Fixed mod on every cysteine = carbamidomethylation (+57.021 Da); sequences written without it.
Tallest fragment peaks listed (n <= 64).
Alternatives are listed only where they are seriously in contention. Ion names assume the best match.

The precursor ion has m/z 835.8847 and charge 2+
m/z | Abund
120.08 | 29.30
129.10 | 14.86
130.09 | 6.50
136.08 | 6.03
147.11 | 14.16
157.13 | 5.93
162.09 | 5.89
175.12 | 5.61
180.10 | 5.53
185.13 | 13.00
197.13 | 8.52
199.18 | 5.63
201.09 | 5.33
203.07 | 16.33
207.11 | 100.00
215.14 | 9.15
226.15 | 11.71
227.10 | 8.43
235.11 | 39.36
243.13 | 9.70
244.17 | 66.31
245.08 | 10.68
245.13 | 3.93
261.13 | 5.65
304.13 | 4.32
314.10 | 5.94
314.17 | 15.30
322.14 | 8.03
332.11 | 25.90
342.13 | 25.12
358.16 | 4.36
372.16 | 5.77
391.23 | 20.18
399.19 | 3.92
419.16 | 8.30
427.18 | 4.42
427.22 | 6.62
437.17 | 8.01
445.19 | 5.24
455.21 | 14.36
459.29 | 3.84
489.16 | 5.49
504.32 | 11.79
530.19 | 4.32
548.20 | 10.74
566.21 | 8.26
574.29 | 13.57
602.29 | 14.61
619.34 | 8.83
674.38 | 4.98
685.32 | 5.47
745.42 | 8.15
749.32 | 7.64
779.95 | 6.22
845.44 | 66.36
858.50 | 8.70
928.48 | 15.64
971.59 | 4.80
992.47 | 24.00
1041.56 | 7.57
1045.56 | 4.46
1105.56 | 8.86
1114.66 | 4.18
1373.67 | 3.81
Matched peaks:
y1: 147.11
y2: 244.17
y3: 391.23
y4: 504.32
y5: 619.34
y7: 845.44
y8: 992.47
y9: 1105.56
b2: 235.11
b3: 322.14
b4: 437.17
b5: 566.21
y1-H2O: 129.10
y1-NH3: 130.09
y2-H2O: 226.15
y8-CH4SO: 928.48
y9-CH4SO: 1041.56
b3-H2O: 304.13
b4-H2O: 419.16
b5-H2O: 548.20
a2: 207.11
int. SD: 203.07
int. EI-CO: 215.14
int. PE: 227.10
int. EI: 243.13
int. DE: 245.08
int. FP: 245.13
int. IM(ox): 261.13
int. SDE-H2O: 314.10
int. SDE: 332.11
int. PED: 342.13
int. DEI: 358.16
int. SDEI: 445.19
int. PEDL: 455.21
int. M(ox)PED: 489.16
immonium F: 120.08
Candidate: SFSDEIM(ox)PEDLFPK [99%]
Calculated monoisotopic mass: 1669.7545 Da | Precursor error: +0.2 ppm | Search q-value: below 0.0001 | Protein match: Exported protein (VSAL_I0883, B6EHY9) | Location: 47-60 | Taxon: Aliivibrio salmonicida | Precursor neutral mass: 1669.755 Da | Order not fixed by the main ion series: S1-F2, P8-E9
Likely co-fragmented peptide: IAELEAALLASQAQLK/2 at m/z 834.98, with b2 185.13, b3 314.17, y4 459.29, y6 674.38, y7 745.42, y8 858.50, y9 971.59

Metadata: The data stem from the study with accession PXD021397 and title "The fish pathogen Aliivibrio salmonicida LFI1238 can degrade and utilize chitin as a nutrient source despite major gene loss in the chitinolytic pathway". The sample was obtained from Aliivibrio salmonicida LFI1238. Conditions of this sample: strain: LFI1238; medium: minimal medium with 1% beta-chitin as sole carbon source; time: mid-exponential phase. enzyme=trypsin. Acquired on Q Exactive with HCD.